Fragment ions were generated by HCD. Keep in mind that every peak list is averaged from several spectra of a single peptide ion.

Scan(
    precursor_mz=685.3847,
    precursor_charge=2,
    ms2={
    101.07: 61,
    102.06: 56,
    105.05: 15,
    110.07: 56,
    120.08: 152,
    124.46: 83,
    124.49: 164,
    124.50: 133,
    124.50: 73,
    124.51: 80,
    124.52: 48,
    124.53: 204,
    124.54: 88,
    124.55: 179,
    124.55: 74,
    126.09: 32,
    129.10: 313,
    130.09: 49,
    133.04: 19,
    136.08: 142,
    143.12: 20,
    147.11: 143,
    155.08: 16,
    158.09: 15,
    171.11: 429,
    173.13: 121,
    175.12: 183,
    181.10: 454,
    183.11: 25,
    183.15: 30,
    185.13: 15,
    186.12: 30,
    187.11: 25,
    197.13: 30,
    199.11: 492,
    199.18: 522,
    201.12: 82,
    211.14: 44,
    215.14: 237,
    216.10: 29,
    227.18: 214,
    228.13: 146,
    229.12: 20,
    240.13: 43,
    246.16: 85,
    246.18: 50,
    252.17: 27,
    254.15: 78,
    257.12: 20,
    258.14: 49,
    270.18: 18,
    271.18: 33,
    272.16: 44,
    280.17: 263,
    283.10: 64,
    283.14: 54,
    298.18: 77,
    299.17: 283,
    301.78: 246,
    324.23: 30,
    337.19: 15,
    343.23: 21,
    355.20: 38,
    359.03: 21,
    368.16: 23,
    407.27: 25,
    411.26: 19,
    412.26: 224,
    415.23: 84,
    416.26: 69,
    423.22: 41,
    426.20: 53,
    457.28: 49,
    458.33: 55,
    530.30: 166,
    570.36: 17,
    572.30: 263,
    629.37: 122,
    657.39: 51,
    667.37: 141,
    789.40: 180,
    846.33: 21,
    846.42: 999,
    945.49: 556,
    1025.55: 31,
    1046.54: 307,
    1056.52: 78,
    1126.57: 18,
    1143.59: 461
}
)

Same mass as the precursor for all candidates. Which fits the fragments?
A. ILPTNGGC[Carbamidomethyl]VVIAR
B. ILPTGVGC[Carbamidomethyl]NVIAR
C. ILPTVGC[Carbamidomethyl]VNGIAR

C (ILPTVGC[Carbamidomethyl]VNGIAR).

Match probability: 99%
Peak identities:
immonium C(cam): 133.04
y1-17: 158.09
y1: 175.12
a2: 199.18
b2: 227.18
internal TVG-18: 240.13
y2: 246.16
internal TVG: 258.14
internal PTV-18: 280.17
internal PTV: 298.18
b3: 324.23
internal PTVG: 355.20
b4-18: 407.27
internal LPTV: 411.26
y4: 416.26
y5: 530.30
y11(2+): 572.30
y6: 629.37
y7: 789.40
y8: 846.42
y9: 945.49
y10: 1046.54
y11-17: 1126.57
y11: 1143.59